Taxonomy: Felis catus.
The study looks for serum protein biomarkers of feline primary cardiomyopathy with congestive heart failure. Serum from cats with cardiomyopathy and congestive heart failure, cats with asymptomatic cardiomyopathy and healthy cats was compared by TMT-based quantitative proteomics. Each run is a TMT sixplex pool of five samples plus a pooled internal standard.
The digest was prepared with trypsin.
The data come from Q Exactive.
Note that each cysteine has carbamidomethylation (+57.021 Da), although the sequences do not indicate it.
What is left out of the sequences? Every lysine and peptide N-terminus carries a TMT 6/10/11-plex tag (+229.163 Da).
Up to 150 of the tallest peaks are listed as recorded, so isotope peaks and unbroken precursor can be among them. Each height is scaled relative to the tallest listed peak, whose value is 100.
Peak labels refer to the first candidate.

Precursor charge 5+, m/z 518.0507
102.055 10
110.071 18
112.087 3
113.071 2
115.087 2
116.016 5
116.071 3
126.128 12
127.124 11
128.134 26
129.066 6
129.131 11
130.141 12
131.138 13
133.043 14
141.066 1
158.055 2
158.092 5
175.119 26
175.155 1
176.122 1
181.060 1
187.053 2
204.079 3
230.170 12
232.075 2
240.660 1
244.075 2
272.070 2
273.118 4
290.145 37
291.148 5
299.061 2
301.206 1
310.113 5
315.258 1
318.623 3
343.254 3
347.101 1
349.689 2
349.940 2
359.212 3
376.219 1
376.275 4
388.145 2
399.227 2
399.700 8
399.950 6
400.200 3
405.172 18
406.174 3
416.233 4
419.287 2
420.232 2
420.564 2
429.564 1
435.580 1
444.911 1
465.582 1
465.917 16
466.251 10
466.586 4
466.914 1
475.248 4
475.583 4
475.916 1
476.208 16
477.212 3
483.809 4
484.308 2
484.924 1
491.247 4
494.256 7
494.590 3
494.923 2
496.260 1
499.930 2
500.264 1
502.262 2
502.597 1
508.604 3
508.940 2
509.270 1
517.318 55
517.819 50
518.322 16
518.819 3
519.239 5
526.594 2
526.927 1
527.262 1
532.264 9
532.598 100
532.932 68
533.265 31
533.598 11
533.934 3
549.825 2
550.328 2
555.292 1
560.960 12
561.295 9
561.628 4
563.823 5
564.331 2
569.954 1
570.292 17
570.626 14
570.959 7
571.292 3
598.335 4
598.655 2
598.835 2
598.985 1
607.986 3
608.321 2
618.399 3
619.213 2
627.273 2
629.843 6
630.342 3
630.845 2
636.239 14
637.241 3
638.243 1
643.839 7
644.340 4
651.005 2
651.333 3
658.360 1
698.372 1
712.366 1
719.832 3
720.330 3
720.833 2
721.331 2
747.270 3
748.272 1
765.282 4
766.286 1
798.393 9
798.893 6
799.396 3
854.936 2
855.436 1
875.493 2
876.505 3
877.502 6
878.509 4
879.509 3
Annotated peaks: 175.119 = y1; 290.145 = y2; 405.172 = y3; 476.208 = y4; 636.239 = y5; 318.623 = y5^2+; 765.282 = y6; 343.254 = b1; 240.660 = b2^2+; 419.287 = b3^2+; 483.809 = b4^2+; 563.823 = b5^2+; 376.219 = b5^3+; 643.839 = b6^2+; 429.564 = b6^3+; 712.366 = b7^2+; 475.248 = b7^3+; 494.256 = b8^3+; 798.393 = b9^2+; 532.598 = b9^3+; 854.936 = b10^2+; 570.292 = b10^3+; 607.986 = b11^3+; 651.005 = b12^3+; 158.092 = y1-17; 273.118 = y2-17; 388.145 = y3-17; 619.213 = y5-17; 310.113 = y5-17^2+; 747.270 = y6-18; 315.258 = a1; 204.079 = internal-CA-28; 232.075 = internal-CA; 347.101 = internal-CAD; 102.055 = imm(E); 110.071 = imm(H); 112.087 = imm(R-17); 133.043 = imm(C(cam)); 230.170 = tag ion; 126.128 = reporter; 127.124 = reporter; 128.134 = reporter; 129.131 = reporter; 130.141 = reporter; 131.138 = reporter; 176.122 = y1 13C; 291.148 = y2 13C; 406.174 = y3 13C; 475.583 = b7^3+ 13C; 475.916 = b7^3+ 13C2; 477.212 = y4 13C; 484.308 = b4^2+ 13C; 494.590 = b8^3+ 13C; 494.923 = b8^3+ 13C2; 532.932 = b9^3+ 13C; 533.265 = b9^3+ 13C2; 533.598 = b9^3+ 13C3; 570.626 = b10^3+ 13C; 570.959 = b10^3+ 13C2; 571.292 = b10^3+ 13C3; 608.321 = b11^3+ 13C; 637.241 = y5 13C; 638.243 = y5 13C2; 644.340 = b6^2+ 13C; 748.272 = y6-18 13C; 766.286 = y6 13C; 798.893 = b9^2+ 13C; 799.396 = b9^2+ 13C2; 855.436 = b10^2+ 13C
Peptide candidates:
- IHKECCHGDLLECADDR 99%
Modified residues: only the fixed ones | Molecular formula: C100[13C]8H174N30[15N]2O35S3 | Precursor mass error: -0.7 ppm | Intensity explained: 64% | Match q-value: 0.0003 | Protein: Albumin (ALB, P49064) | Taxon: Felis catus | Order not fixed by the main ion series: none